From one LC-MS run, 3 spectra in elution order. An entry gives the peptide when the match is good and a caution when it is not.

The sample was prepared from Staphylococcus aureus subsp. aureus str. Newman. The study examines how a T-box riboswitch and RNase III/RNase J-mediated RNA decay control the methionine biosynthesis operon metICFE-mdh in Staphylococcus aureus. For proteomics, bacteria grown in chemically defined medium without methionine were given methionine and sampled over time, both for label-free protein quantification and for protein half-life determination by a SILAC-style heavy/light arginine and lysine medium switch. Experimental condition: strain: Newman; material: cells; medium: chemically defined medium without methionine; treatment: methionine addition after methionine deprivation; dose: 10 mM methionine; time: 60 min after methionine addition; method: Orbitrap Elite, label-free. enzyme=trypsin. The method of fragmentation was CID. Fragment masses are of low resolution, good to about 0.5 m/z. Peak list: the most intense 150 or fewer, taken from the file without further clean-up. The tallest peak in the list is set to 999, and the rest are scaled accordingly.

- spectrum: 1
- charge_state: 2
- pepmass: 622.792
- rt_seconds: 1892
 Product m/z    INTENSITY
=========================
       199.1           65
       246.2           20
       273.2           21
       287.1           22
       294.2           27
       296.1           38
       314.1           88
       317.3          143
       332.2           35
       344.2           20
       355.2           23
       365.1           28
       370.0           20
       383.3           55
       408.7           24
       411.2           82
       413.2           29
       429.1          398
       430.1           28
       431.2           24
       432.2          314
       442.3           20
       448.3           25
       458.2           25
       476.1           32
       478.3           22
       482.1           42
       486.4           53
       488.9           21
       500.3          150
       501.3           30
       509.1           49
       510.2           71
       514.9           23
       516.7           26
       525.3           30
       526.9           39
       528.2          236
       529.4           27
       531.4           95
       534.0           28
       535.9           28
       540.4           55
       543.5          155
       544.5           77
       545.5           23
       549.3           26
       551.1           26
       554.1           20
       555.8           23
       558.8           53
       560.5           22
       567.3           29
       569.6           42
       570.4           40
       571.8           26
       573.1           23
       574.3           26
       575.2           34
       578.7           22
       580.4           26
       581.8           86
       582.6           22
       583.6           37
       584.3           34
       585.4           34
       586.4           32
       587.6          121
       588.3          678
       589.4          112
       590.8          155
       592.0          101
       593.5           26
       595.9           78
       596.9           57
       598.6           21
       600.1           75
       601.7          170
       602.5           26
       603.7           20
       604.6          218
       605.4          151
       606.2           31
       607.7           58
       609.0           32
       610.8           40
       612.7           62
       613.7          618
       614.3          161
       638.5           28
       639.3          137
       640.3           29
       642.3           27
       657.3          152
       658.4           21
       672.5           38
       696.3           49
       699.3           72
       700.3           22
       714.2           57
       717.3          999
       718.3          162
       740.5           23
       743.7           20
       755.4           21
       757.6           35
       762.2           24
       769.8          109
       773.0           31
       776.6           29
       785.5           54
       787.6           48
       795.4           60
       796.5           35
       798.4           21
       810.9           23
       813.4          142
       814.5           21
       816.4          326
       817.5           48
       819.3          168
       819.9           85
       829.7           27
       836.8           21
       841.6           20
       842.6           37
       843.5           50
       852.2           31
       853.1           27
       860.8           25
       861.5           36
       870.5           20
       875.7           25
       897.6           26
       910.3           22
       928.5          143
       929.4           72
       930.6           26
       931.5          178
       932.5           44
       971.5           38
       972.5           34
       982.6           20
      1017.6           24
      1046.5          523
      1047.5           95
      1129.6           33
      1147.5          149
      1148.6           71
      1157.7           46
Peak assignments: 199.1 is b_2 | 246.2 is y_2 | 296.1 is b_3-18 | 314.1 is b_3 | 317.3 is y_3 | 411.2 is b_4-18 | 429.1 is b_4 | 430.1 is b_4 isotope | 432.2 is y_4 | 500.3 is a_5 | 510.2 is b_5-18 | 528.2 is b_5 | 529.4 is b_5 isotope | 531.4 is y_5 | 588.3 is y_6 | 589.4 is y_6 isotope | 613.7 is prec-18(2+) | 639.3 is b_6-18 | 640.3 is b_6-18 isotope | 657.3 is b_6 | 658.4 is b_6 isotope | 696.3 is b_7-18 | 699.3 is y_7-18 | 717.3 is y_7 | 718.3 is y_7 isotope | 798.4 is y_8-18 | 813.4 is b_8 | 814.5 is b_8 isotope | 816.4 is y_8 | 817.5 is y_8 isotope | 928.5 is b_9 | 929.4 is b_9 isotope | 931.5 is y_9 | 932.5 is y_9 isotope | 1046.5 is y_10 | 1047.5 is y_10 isotope | 1129.6 is y_11-18 | 1147.5 is y_11 | 1148.6 is y_11 isotope
Top hit: PTDDVEGVDAAR, 0.99
Calculated mass: 1243.5681 Da
Observed mass: 1243.569 Da

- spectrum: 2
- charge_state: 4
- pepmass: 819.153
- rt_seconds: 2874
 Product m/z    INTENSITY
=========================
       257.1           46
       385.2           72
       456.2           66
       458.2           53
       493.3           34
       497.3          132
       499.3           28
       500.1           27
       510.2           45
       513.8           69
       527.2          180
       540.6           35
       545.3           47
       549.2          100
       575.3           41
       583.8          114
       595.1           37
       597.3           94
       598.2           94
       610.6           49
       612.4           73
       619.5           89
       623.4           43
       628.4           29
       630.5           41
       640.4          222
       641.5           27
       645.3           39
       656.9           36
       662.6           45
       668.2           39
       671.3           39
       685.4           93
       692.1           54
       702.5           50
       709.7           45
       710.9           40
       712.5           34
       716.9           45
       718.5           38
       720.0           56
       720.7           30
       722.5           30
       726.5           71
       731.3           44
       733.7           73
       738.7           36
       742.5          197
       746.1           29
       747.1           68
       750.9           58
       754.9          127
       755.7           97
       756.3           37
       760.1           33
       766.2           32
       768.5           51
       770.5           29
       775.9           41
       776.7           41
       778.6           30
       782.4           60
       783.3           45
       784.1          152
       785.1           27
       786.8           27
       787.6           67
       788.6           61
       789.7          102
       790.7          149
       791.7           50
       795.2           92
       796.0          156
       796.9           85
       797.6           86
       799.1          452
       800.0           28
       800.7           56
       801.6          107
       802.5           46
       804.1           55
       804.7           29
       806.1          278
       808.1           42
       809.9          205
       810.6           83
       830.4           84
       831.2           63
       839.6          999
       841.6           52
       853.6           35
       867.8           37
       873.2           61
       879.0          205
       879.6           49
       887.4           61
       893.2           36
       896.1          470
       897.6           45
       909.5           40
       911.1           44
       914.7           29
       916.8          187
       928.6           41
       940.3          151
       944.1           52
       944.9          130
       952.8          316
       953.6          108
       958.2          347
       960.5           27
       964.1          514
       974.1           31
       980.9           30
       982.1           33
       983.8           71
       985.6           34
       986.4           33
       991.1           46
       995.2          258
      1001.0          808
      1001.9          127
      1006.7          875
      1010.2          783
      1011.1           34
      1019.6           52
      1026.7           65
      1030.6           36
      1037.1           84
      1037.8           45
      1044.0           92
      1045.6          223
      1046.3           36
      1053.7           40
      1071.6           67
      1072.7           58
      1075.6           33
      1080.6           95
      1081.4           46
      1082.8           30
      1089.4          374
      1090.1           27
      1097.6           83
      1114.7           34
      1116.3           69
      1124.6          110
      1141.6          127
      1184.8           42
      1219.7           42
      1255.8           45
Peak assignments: 385.2 is b_3 | 456.2 is b_4 | 527.2 is b_5 | 549.2 is b_10(2+) | 640.4 is b_6 | 641.5 is b_6 isotope | 685.4 is b_13(2+) or y_6-17 | 702.5 is y_6 | 742.5 is b_14(2+) | 768.5 is b_7 | 796.0 is y_14(2+) | 799.1 is b_15(2+) | 839.6 is y_15(2+) | 879.0 is y_24(3+) | 896.1 is y_16(2+) | 897.6 is b_8 | 916.8 is y_25(3+) | 940.3 is y_26(3+) | 952.8 is y_17(2+) | 964.1 is y_27(3+) | 1006.7 is y_28(3+) | 1010.2 is y_18(2+) | 1030.6 is y_9 | 1045.6 is y_19(2+) | 1089.4 is y_20(2+) | 1097.6 is b_10 | 1124.6 is y_21(2+) | 1141.6 is y_10-18 | 1255.8 is b_12
Top hit: [Carbamidomethyl]-AQQAAIKEEASANNLSDTSQEAQEVQEAKK, 0.70
Observed mass: 3272.583 Da

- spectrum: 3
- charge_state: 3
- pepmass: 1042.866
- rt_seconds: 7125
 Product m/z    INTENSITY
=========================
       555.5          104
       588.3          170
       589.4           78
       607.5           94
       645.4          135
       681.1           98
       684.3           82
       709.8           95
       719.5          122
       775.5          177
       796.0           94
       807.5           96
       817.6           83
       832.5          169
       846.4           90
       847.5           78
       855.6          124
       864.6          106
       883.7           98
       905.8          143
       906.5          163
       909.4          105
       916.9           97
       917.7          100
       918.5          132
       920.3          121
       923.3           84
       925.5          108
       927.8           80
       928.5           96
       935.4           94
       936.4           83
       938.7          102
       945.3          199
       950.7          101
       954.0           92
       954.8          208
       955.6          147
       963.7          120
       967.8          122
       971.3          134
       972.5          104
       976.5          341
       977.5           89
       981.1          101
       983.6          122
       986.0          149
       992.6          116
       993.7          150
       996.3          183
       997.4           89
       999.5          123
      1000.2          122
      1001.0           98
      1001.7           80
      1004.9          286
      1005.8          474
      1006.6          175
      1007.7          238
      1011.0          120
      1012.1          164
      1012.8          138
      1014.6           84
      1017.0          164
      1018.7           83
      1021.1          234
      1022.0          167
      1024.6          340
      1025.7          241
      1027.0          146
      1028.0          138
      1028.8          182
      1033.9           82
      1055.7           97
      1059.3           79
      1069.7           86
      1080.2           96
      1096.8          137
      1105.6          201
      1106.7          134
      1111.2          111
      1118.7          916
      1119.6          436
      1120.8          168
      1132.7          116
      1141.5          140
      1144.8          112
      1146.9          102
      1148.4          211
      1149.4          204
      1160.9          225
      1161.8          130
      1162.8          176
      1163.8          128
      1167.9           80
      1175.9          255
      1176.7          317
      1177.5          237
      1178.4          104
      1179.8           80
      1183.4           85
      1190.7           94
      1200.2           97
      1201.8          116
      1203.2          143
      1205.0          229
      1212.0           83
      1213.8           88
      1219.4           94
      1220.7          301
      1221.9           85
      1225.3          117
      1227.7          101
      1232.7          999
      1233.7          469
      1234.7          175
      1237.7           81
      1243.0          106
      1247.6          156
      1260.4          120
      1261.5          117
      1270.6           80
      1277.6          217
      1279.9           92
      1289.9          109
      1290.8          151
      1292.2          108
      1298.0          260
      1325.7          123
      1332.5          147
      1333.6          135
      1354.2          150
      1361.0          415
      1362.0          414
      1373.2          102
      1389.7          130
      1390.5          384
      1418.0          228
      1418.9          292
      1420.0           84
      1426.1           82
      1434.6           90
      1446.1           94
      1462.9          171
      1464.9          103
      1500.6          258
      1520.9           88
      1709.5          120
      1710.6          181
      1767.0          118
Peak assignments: no assignments
Top hit: no reliable match
Observed mass: 3125.576 Da